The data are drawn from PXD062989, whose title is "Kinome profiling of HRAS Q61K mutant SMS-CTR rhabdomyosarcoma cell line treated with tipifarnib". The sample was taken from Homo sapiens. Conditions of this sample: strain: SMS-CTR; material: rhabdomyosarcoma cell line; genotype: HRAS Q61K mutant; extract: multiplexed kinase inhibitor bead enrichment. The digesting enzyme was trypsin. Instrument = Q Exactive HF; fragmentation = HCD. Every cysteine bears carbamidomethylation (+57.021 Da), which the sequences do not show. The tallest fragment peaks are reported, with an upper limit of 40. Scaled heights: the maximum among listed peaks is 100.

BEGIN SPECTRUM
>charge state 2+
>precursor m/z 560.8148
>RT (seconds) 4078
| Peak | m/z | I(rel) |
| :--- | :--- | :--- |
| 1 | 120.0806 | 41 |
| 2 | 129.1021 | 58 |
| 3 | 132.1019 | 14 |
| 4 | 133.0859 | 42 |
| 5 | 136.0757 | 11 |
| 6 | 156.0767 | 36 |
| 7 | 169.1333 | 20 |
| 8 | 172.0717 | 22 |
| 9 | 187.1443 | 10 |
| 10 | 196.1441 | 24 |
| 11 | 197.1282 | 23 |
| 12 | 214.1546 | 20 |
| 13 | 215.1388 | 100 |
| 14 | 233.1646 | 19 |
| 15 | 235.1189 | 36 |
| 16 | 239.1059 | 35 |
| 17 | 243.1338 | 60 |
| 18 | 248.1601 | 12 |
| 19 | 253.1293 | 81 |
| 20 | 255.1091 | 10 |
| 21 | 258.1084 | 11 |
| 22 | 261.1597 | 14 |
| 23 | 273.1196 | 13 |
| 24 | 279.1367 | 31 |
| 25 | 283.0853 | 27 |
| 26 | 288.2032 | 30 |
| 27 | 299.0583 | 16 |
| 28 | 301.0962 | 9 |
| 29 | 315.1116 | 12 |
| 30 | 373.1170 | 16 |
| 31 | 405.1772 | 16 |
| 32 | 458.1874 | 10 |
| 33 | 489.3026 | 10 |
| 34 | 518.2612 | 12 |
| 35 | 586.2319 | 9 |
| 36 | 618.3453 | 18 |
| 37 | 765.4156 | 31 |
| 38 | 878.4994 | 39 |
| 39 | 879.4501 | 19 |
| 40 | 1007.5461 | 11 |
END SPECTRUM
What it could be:
- LELFEQITK | very strong
Modifications: none | Calculated monoisotopic mass: 1119.6176 Da | Backbone bonds with an ion: 6 of 8 | Source protein: Interferon-induced, double-stranded RNA-activated protein kinase (EIF2AK2, P19525) | Taxon: Homo sapiens | Measured neutral mass: 1119.615 Da
Fragment ions: [(120.0806, "Imm-F"), (129.1021, "y1-H2O"), (215.1388, "a2"), (243.1338, "b2"), (248.1601, "y2"), (405.1772, "internal FEQ"), (489.3026, "y4"), (518.2612, "internal LFEQ"), (618.3453, "y5"), (765.4156, "y6"), (878.4994, "y7"), (1007.5461, "y8")]